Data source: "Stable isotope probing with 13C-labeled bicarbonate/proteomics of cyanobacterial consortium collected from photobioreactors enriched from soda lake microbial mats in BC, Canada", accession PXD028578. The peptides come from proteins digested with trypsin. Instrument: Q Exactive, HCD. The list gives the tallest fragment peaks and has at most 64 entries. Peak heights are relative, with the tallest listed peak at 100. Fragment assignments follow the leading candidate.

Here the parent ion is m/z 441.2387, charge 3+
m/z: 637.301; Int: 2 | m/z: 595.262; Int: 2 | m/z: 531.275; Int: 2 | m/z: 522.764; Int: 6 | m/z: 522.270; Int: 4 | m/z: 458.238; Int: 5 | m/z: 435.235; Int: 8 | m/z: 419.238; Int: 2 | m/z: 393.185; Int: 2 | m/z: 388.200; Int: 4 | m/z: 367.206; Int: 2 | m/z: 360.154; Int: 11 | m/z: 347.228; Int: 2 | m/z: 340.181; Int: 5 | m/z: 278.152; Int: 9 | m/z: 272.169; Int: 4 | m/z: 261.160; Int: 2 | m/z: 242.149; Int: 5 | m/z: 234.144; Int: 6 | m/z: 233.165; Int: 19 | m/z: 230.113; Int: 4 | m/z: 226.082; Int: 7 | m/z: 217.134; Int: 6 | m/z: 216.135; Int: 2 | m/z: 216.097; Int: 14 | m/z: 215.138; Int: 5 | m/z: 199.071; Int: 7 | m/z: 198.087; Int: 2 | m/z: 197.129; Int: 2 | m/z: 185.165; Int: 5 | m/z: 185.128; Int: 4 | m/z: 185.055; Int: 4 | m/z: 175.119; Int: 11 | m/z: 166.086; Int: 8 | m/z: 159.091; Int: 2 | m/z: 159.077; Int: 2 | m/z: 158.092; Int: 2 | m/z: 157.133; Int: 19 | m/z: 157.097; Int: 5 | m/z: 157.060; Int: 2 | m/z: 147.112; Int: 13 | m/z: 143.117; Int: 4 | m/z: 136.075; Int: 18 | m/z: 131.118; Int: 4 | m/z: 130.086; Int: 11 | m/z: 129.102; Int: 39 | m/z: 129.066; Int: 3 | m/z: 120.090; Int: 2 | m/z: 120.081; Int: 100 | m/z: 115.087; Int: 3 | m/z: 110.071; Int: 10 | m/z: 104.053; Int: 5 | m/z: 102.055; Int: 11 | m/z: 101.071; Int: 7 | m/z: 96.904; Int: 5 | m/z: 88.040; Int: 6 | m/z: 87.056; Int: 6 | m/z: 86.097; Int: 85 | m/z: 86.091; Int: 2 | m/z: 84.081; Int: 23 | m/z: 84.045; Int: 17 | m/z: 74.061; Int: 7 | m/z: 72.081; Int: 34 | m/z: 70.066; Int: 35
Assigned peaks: 147.11 y1; 74.06 y1^2+; 234.14 y2; 347.23 y3; 367.21 y6^2+; 531.28 y9^2+; 261.16 b2; 129.10 y1-H2O; 130.09 y1-NH3; 216.14 y2-H2O; 458.24 y8-H2O^2+; 522.27 y9-H2O^2+; 522.76 y9-NH3^2+; 233.17 a2; 435.24 p-H2O^3+; 242.15 internal LQ; 84.05 immonium E-H2O; 84.08 immonium K-NH3; 86.10 immonium L/I; 101.07 immonium Q; 102.06 immonium E; 120.08 immonium F
Peptide matches:
- FLQEAKEELSK | almost certain
Chemical formula: C59H96N14O20; Theoretical neutral mass: 1320.6925 Da; Precursor error: +1.3 ppm; Share of listed intensity explained: 57%; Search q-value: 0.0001; Measured neutral mass: 1320.694 Da